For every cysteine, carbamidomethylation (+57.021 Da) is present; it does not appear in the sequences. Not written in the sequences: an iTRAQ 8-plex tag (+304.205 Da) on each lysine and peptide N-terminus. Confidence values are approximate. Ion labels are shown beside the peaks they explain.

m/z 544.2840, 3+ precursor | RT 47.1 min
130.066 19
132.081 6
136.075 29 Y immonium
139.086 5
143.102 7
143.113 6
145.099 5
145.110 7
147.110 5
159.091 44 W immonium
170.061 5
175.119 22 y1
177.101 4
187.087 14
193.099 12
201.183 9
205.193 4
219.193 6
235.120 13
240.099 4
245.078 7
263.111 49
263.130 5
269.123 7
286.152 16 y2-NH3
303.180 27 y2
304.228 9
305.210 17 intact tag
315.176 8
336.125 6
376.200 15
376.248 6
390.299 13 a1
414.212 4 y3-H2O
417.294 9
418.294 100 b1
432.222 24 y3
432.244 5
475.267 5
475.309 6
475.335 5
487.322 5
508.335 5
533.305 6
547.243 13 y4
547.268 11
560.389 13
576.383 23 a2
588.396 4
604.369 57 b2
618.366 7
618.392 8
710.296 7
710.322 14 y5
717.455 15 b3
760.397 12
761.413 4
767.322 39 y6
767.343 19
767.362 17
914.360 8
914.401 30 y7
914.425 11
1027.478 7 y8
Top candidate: LWLFGYDEQR [99%]
Theoretical neutral mass: 1629.8458 Da
Precursor mass error: -9.6 ppm
Bonds covered: 9 of 9
From protein: Ubiquitin-like-conjugating enzyme ATG3 (ATG3, A0ABI7X8A8)
Protein positions: 234-243
Protein's organism: Felis catus
Neutral mass: 1629.830 Da

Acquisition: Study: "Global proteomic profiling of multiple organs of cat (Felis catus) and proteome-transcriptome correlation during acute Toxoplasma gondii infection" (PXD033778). Sample organism: Felis catus. Conditions of this sample: time: 7 days post-infection. Protease: trypsin. Which instrument? TripleTOF 5600.